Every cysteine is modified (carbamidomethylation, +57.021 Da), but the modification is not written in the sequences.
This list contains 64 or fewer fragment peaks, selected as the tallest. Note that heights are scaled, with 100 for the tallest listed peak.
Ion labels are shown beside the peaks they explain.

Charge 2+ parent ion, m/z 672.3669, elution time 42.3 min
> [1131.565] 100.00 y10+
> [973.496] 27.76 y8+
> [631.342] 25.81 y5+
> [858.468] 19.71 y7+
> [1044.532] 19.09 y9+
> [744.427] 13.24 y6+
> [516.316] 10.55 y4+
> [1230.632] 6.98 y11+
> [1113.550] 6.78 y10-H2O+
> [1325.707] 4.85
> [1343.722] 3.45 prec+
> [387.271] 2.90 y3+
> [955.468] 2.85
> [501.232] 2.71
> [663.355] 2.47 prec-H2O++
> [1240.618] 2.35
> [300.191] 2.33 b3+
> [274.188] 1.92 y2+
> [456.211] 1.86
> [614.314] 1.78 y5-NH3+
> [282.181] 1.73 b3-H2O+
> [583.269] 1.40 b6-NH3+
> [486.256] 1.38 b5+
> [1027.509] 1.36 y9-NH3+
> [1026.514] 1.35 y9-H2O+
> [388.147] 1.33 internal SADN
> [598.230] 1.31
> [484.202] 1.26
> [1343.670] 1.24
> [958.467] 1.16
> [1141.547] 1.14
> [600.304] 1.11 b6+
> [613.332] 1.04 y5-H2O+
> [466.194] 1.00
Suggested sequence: LVSADNLDELVR
Assignment confidence: 0.99
Elemental formula: C57H98N16O21; Calculated monoisotopic mass: 1342.7092 Da; Explained intensity: 92%; Cleavages seen: 10 of 11; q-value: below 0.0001; Species: Chryseobacterium nematophagum; Observed mass: 1342.719 Da

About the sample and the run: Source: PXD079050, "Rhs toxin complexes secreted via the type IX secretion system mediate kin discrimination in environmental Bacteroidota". The sample material stems from Chryseobacterium nematophagum. Sample conditions: material: culture supernatant (secreted proteins); time: overnight culture; extract: TCA precipitation. Digestion protease: trypsin. Spectrometer: timsTOF HT.